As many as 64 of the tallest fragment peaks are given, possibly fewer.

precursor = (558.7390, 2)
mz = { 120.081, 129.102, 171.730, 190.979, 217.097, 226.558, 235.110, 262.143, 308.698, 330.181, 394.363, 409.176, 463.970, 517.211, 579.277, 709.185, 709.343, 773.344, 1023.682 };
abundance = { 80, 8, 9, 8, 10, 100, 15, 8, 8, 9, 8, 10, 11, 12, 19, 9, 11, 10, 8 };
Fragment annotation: 262.143 [y2] | 409.176 [y3] | 579.277 [y5] | 129.102 [y1-H2O] | 235.110 [a2] | 120.081 [imm F]
Top candidate: FDQM[+15.9949]GLM[+15.9949]DK
Estimated probability: 0.90
Modified residues: oxidation on M4 and oxidation on M7; Backbone bonds with an ion: 3 of 8; Protein match: pullulanase (pulA, Q9XDB5); Order not shown by the fragments: F1-M4, G5-L6, D8-K9

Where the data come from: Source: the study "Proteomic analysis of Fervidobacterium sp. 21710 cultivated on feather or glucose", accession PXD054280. Conditions of this sample: organism: Fervidobacterium sp; strain: DSM 21710; genome: CP126500. Proteolysis was carried out with trypsin. The peptides were measured on Orbitrap Exploris 480.